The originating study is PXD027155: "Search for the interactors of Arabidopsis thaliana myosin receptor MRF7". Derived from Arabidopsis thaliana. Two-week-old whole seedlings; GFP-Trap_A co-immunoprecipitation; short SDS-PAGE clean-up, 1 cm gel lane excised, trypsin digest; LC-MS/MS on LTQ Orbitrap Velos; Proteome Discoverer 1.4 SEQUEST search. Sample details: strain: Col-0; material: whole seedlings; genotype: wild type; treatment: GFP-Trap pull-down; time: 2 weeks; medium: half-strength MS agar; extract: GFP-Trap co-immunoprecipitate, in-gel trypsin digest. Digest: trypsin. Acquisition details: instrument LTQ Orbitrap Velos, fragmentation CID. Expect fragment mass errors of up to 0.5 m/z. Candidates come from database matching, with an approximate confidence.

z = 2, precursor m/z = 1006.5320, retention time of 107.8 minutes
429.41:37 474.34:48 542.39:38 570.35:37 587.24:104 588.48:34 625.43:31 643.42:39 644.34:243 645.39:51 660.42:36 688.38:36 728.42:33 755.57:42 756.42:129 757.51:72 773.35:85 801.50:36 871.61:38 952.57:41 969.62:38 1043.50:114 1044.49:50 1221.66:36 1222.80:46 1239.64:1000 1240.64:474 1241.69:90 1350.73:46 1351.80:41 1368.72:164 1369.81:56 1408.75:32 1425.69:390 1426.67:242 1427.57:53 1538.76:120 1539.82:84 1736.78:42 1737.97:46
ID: IFNVLGEPVD(cam)NLGPVDTR
Est. probability: 0.90
Alternative assignments: none
PTMs: carbamidomethylation on D10; Formula: C89H142N24O29; Calculated monoisotopic mass: 2011.0375 Da; Explained intensity: 80%; Bonds covered: 7 of 17; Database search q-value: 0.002; Source protein: ATP synthase subunit beta, chloroplastic (atpB, P19366); Location: 110-127; Precursor neutral mass: 2011.049 Da; Residues the ladder does not order: I1-V4, G6-E7, P8-V9, N11-G13, P14-D16, T17-R18
Interpreted peaks: 1239.64 y11+; 1240.64 y11+ isotope; 1425.69 y13+; 644.34 y6+ or b6+; 1426.67 y13+ isotope; 1368.72 b12+ or y12+; 756.42 b7-NH3+; 1538.76 y14+; 1043.50 y9+; 587.24 y5+; 773.35 b7+; 1539.82 y14+ isotope; 1044.49 y9+ isotope; 474.34 b4+; 1737.97 b16+ isotope; 1736.78 b16+; 952.57 b9-NH3+; 969.62 b9+; 871.61 y8+; 1221.66 y11-H2O+